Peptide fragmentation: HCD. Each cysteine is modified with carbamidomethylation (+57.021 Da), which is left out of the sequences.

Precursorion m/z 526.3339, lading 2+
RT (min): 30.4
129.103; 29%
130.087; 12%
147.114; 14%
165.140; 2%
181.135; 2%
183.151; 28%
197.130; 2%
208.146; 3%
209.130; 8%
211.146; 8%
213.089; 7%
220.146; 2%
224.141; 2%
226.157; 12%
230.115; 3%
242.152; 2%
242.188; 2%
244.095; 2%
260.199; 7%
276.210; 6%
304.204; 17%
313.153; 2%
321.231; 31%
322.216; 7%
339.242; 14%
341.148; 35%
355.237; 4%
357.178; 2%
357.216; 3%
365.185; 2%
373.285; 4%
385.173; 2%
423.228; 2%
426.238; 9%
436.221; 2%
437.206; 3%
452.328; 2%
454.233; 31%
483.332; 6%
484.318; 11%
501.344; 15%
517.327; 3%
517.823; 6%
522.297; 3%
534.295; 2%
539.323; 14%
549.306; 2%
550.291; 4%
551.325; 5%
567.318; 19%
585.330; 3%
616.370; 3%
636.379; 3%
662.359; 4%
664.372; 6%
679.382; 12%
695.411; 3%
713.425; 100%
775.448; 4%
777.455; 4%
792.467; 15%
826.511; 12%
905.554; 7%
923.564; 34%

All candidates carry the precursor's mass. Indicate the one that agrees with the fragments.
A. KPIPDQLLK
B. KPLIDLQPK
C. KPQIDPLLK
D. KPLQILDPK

Option A: KPIPDQLLK.

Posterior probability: 99%
Annotated peaks: y6 = 713.425, int PDQ = 341.148, y8 = 923.564, b3-H2O = 321.231, int IPDQ = 454.233, y1-H2O = 129.103, int PI-CO = 183.151, int PDQLL = 567.318, b7 = 792.467, y4 = 501.344, b3 = 339.242, y1 = 147.114, y1-NH3 = 130.087, b6 = 679.382, y7 = 826.511, b2 = 226.157, y4-NH3 = 484.318, int PI = 211.146, b2-NH3 = 209.130, int PD = 213.089, y2 = 260.199, b8 = 905.554, b3-NH3 = 322.216, precursor-NH3^2+ = 517.823, y4-H2O = 483.332, int PIPDQL = 664.372, b5 = 551.325, b6-NH3 = 662.359, b7-NH3 = 775.448, int QLL = 355.237, y3 = 373.285, y6^2+ = 357.216, precursor-H2O^2+ = 517.327, y5 = 616.370, b2-H2O = 208.146, y6-H2O = 695.411, int QL = 242.152, int PIPD = 423.228, int DQ = 244.095, int DQL = 357.178, b5-NH3 = 534.295, y2-H2O = 242.188